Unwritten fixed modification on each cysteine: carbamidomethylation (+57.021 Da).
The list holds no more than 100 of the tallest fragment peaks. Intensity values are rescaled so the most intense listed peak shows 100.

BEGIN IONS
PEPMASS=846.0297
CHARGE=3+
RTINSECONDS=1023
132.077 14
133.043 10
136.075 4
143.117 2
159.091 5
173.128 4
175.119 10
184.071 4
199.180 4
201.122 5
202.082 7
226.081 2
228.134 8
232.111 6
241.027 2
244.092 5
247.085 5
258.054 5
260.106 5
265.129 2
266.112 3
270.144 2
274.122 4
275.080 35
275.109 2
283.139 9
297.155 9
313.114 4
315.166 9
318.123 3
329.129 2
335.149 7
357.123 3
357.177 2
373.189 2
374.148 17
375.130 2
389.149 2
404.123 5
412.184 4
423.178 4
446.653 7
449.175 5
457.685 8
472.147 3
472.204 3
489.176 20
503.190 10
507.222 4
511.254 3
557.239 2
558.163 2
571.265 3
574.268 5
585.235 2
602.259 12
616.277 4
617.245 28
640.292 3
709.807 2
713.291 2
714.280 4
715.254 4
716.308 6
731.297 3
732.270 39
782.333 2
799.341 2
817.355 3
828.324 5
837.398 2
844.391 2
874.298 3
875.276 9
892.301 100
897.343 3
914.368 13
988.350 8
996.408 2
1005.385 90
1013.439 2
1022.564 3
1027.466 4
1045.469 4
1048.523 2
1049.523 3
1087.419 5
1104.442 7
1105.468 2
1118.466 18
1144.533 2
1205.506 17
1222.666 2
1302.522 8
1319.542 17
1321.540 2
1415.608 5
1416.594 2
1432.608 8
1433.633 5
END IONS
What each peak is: 175.119 y1; 335.149 y2; 617.245 y5; 732.270 y6; 892.301 y7; 446.653 y7²⁺; 1118.466 y9; 1205.506 y10; 1319.542 y11; 275.080 b2; 374.148 b3; 489.176 b4; 602.259 b5; 716.308 b6; 1005.385 b8; 1104.442 b9; 318.123 y2-NH3; 874.298 y7-H2O; 875.276 y7-NH3; 1302.522 y11-NH3; 1415.608 y12-NH3; 258.054 b2-NH3; 357.123 b3-NH3; 472.147 b4-NH3; 585.235 b5-NH3; 828.324 b7-NH3; 988.350 b8-NH3; 1087.419 b9-NH3; 247.085 a2; 574.268 a5; 173.128 internal SL-CO; 184.071 internal NS-H2O; 201.122 internal SL; 202.082 internal NS; 226.081 internal NE-H2O; 228.134 internal IN; 232.111 internal CV-CO; 244.092 internal NE; 260.106 internal CV; 274.122 internal LC; 297.155 internal LNS-H2O; 315.166 internal LNS; 357.177 internal INE; 373.189 internal CVL; 375.130 internal CVD; 389.149 internal ECV; 404.123 internal NEC; 472.204 internal DINE; 503.190 internal NECV; 133.043 immonium C(cam)
Best candidate: NCVDINECVLNSLLCDN[-17.0265]GQCR
Confidence: tentative, 45%
Not ruled out: NCVDINECVLNSLLCDNGQ[-17.0265]CR [doubtful, 25%]
Positional isomers that this scan does not fully resolve.

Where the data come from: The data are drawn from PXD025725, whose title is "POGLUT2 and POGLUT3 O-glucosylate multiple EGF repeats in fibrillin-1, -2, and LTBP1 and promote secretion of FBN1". Organism of origin: Homo sapiens. Sample details: strain: HEK293T; material: recombinant protein purified from conditioned medium; genotype: wild type; protein: FBN1 N-terminal fragment. Proteins were cut into peptides with trypsin. Fragmentation was carried out by HCD, with Q Exactive as the instrument.